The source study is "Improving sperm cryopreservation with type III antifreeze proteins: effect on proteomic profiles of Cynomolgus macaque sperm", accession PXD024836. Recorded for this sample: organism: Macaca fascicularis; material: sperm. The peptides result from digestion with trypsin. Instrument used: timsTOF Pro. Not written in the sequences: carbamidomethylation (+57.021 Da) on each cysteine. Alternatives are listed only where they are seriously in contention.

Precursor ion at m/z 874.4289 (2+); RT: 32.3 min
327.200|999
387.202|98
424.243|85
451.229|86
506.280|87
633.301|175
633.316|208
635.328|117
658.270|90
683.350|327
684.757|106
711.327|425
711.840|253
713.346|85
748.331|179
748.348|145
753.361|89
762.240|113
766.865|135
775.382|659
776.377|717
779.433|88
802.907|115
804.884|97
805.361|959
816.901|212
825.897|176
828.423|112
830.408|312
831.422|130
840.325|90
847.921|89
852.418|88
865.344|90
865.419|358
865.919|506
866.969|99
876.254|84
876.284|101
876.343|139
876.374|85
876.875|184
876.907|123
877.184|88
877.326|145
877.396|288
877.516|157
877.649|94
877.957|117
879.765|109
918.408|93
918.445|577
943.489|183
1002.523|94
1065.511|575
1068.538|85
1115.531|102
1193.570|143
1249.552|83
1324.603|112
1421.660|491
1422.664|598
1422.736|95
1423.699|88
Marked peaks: 633.316 (y5+), 748.348 (y6+ +D), 805.361 (y7+ +G), 918.445 (y8+ +L), 1065.511 (y9+ +F), 1193.570 (y10+ +Q), 1324.603 (y11+ +M), 1421.660 (y12+ +P), 711.327 (y12++), 775.382 (y13++ +K), 825.897 (y14++ +T), 327.200 (b3+ +PTK), 683.350 (b6+ +PMQ), 830.408 (b7+ +F), 943.489 (b8+ +L), 1115.531 (b10+ +GD), 766.865 (y13-NH3++), 816.901 (y14-H2O++), 865.419 (prec-H2O++), 865.919 (prec-NH3++), 1422.664 (y12+ isotope)
Peptide candidates:
  PTKPMQFLGDEETVR	near certain, 99%
Formula: C76H122N20O25S
Monoisotopic mass: 1746.8611 Da
Bonds covered: 10 of 14
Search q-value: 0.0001
Neutral mass: 1746.843 Da
Order not shown by the fragments: E11-R15